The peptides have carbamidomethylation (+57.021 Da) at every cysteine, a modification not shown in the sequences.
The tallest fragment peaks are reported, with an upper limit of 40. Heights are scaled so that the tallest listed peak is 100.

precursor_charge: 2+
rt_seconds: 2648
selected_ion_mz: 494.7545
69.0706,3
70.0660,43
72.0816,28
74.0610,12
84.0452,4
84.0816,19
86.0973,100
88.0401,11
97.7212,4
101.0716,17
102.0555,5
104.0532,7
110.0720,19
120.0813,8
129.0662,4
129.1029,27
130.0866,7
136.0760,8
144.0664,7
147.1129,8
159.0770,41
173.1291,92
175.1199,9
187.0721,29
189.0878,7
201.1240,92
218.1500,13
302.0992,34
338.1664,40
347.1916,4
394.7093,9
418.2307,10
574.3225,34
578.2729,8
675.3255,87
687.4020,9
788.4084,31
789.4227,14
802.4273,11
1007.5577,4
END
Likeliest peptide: DADIGVAEAK, 99%
PTMs: none
Molecular formula: C41H69N11O17
Calculated mass: 987.4873 Da
Intensity explained: 53%
Cleavages seen: 7 of 9
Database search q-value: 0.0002
Measured neutral mass: 987.494 Da
What each peak is: y(1) +K at 147.1129; y(2) +A at 218.1500; y(3) +E at 347.1916; y(4) +A at 418.2307; y(6) +GV at 574.3225; y(7) +I at 687.4020; y(8) +D at 802.4273; b(2) +DA at 187.0721; b(3) +D at 302.0992; y(1)-H2O at 129.1029; y(1)-NH3 at 130.0866; y(2)-NH3 at 201.1240; a(1) at 88.0401; a(2) at 159.0770; imm(V) at 72.0816; imm(E-H2O) at 84.0452; imm(K-NH3) at 84.0816; imm(L/I) at 86.0973; imm(E) at 102.0555

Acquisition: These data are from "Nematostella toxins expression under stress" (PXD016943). Species: Nematostella vectensis. Digestion: trypsin. Fragment spectra were generated by HCD and measured on Q Exactive.